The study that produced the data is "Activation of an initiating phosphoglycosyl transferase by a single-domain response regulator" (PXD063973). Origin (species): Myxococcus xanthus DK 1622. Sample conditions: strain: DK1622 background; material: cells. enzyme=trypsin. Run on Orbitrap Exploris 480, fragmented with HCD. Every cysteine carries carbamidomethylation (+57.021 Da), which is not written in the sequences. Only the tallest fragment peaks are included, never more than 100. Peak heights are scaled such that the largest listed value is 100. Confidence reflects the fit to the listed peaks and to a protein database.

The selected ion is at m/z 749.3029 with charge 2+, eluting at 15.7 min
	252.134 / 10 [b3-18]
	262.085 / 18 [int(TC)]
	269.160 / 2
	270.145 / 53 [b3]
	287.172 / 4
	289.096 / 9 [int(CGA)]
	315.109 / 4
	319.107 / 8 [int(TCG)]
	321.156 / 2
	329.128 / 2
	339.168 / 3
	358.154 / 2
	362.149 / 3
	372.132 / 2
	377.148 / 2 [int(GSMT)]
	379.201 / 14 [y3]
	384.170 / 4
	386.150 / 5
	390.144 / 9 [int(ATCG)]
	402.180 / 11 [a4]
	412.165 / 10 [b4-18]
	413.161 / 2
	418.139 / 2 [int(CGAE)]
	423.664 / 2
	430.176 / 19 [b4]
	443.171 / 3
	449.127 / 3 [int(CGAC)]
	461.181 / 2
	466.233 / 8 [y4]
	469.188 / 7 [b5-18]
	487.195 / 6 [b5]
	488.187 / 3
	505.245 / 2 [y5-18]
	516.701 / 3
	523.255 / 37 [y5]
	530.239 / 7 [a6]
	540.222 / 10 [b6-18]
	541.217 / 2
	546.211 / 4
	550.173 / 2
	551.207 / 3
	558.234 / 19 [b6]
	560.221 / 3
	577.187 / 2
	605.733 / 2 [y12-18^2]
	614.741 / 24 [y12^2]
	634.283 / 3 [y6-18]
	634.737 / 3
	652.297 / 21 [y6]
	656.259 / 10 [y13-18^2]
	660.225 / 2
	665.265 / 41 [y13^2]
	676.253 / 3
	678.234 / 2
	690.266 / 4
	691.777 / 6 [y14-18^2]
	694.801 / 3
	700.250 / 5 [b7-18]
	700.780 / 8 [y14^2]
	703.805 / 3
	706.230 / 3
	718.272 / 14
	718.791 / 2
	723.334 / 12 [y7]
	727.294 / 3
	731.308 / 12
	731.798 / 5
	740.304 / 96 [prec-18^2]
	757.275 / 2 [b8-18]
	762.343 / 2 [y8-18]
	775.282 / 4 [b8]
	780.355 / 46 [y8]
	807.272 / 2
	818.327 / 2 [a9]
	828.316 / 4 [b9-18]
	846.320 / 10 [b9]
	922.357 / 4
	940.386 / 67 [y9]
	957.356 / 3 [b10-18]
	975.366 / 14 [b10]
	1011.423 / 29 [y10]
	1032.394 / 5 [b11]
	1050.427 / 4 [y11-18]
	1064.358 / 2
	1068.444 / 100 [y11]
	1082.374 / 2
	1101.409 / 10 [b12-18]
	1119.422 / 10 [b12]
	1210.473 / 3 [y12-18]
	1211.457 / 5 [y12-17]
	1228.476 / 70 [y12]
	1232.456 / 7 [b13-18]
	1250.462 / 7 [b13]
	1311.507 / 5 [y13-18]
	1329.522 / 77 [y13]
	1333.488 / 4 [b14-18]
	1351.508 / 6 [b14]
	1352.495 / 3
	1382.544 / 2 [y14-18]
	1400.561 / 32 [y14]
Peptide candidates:
1. PATCGACGAEGSMTK (90%)
Mods: only the fixed ones | Calculated mass: 1496.6058 Da | Error: -9.7 ppm | Matched intensity: 88% | Bonds covered: 14 of 14 | From protein: Regulatory protein, FmdB family (MXAN_3699, Q1D637) | Location: 26-40